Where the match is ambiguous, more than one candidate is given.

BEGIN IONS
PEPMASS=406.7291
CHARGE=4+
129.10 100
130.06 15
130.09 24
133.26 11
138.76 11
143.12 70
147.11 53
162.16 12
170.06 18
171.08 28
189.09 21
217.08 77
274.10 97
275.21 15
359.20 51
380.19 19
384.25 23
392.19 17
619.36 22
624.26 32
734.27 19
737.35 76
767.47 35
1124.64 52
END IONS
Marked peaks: 147.11 is y1 +K, 275.21 is y2 +K, 767.47 is y6, 384.25 is y6++, 1124.64 is y9 +DEL, 619.36 is y10++ +L, 217.08 is b2 +TD, 274.10 is b3 +G, 129.10 is y1-H2O, 130.09 is y1-NH3, 189.09 is a2, 380.19 is internal ELH
Proposed peptides:
  TDGILDELHEILKK - almost certain
Mods: none
Molecular formula: C72H122N18O24
Calculated monoisotopic mass: 1622.8879 Da
Precursor error: -0.4 ppm
Share of listed intensity explained: 60%
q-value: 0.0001
From protein: DNA repair protein RAD50 (LOC113498435, A0A7E5W0S4)
Protein's organism: Trichoplusia ni
Measured neutral mass: 1622.887 Da

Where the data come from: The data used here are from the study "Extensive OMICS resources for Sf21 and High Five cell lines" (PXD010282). Species listed for the study: Spodoptera frugiperda and Trichoplusia ni. The sample: strain: High Five; material: cells; extract: tryptic peptides, high pH reversed-phase prefractionated; method: MaxQuant Andromeda peak list, HCD FTMS. Enzymatic digestion was performed using trypsin. Note that fragments of known charge are reported as if singly charged.